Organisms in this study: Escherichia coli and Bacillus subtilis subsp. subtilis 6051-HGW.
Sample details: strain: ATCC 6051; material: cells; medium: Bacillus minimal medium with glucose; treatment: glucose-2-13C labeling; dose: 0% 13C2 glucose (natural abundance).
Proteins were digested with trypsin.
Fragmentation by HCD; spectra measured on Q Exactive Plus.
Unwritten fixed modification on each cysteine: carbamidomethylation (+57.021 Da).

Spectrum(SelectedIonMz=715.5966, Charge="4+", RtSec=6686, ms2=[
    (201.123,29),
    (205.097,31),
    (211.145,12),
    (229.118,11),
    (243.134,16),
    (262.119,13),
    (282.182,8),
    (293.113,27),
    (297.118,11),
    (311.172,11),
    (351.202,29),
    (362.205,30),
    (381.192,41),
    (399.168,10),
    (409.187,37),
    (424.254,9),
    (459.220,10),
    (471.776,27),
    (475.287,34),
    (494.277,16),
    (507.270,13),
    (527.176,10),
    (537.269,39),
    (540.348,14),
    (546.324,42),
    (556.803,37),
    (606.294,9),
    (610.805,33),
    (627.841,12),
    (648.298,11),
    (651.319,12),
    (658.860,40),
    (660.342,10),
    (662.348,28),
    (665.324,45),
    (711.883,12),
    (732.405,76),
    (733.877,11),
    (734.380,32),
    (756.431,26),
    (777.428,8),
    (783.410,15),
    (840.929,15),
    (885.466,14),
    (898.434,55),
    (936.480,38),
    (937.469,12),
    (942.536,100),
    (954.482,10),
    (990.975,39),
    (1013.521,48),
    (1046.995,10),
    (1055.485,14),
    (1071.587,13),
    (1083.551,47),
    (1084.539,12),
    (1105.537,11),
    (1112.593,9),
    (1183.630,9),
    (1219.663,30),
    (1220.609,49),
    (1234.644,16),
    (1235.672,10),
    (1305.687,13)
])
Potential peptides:
* GFGFIEVEGQDDVFVHFSAIQGEGFK (very high)
PTMs: none; Formula: C133H187N31O40; Calculated monoisotopic mass: 2858.3552 Da; Precursor error: +0.7 ppm; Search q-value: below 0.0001; From protein: Cold shock protein CspB (cspB, P32081); Location: 14-39; Organism: Bacillus subtilis; Observed mass: 2858.357 Da; Stretches of unproven order: G1-F2, I5-E6, G9-Q10, S18-I20, G22-E23, G24-K26
Peak assignments: y16++ 898.434, y11 1220.609, y10 1083.551, y6 665.324, y7-NH3++ 381.192, y18++ 990.975, y5 537.269, y9 936.480, b4 409.187, y11++ 610.805, b2 205.097, y3 351.202, y14++ 783.410, y15++ 840.929, y19++ 1055.485, b3 262.119, b6 651.319, y13++ 733.877, y6-NH3 648.298, y12++ 660.342, y19-NH3++ 1046.995